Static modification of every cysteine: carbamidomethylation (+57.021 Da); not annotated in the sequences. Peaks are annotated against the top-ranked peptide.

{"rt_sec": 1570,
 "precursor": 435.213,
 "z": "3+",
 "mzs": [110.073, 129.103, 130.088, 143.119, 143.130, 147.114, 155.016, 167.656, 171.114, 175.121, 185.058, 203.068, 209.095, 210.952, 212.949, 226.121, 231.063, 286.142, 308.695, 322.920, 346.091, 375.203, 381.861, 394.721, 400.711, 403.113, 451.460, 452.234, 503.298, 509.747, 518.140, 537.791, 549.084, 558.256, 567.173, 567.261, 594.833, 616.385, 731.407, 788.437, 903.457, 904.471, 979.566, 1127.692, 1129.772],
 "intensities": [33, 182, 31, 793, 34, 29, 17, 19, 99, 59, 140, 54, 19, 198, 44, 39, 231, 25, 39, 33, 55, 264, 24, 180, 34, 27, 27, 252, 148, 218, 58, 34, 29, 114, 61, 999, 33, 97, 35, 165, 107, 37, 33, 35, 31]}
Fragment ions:
m/z 567.261: y11++
m/z 143.119: a2+
m/z 375.203: y4+
m/z 452.234: y9++
m/z 231.063: internal DD
m/z 509.747: y10++
m/z 129.103: y1-H2O+
m/z 394.721: y8++
m/z 788.437: y8+
m/z 503.298: y5+
m/z 558.256: y11-H2O++
m/z 903.457: y9+
m/z 171.114: b2+
m/z 616.385: y6+
m/z 346.091: internal DDD
m/z 203.068: internal DD-CO
m/z 308.695: y6++
m/z 731.407: y7+
m/z 130.088: y1-NH3+
m/z 147.114: y1+
m/z 403.113: internal DDDG
m/z 286.142: b3+
Leading candidate: GLDDDGDLKGGNK
Match confidence: high, 99%
Mods: none
Calculated mass: 1302.6052 Da
Explained intensity: 79%
Protein's organism: Homo sapiens
Measured neutral mass: 1302.617 Da

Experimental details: Organism: Homo sapiens. How were the ions fragmented? By HCD.